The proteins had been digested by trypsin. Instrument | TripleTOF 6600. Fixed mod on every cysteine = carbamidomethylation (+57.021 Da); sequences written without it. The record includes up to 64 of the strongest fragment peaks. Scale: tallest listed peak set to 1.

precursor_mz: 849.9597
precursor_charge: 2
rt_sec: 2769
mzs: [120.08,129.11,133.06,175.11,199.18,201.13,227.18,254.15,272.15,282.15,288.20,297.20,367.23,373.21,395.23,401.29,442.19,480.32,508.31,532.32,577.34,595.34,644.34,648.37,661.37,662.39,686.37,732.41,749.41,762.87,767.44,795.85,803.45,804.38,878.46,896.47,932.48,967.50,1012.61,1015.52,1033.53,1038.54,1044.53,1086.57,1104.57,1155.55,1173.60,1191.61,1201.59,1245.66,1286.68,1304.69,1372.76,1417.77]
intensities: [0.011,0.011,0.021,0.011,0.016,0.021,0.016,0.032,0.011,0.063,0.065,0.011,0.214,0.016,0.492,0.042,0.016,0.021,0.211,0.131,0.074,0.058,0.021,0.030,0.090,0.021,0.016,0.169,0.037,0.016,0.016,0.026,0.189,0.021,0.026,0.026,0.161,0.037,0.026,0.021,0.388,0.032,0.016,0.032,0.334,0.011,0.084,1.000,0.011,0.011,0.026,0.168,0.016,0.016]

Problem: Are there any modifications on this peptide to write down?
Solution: Yes, it has cyclisation to pyroglutamate on the N-terminus.

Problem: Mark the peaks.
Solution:
288.20  y2
401.29  y3
532.32  y4
661.37  y5
732.41  y6
803.45  y7
932.48  y8
1033.53  y9
1104.57  y10
1191.61  y11
1304.69  y12
1417.77  y13
282.15  b3
395.23  b4
508.31  b5
595.34  b6
767.44  b8
896.47  b9
967.50  b10
1038.54  b11
644.34  y5-NH3
1015.52  y9-H2O
1086.57  y10-H2O
1173.60  y11-H2O
1286.68  y12-H2O
577.34  b6-H2O
648.37  b7-H2O
749.41  b8-H2O
878.46  b9-H2O
254.15  a3
367.23  a4
480.32  a5
201.13  int. LS
227.18  int. LL
373.21  int. LSAT

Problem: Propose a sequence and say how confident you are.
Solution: [Gln->pyro-Glu]-QAVLLSATEAAEMILR (very strong)

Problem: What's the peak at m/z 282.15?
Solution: The peak at m/z 282.15 comes from b3, that is, the first 3 residues (QAV), charge 1+.